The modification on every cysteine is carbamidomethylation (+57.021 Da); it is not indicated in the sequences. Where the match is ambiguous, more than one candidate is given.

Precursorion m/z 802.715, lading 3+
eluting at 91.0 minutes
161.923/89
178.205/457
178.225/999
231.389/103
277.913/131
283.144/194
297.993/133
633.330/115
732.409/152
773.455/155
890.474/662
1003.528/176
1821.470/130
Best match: FYQAEMEELDFISAVEK[GG]SR [0.60]
Precursor neutral mass: 2405.123 Da
Assignments: y7 at 890.47, a2 at 283.14, y5 at 732.41, y4 at 633.33

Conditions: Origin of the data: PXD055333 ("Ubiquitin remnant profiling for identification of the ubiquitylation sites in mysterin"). The sample comes from Homo sapiens. For digestion, trypsin was used. The measurements used Orbitrap Fusion Lumos as the mass spectrometer and HCD for fragmentation.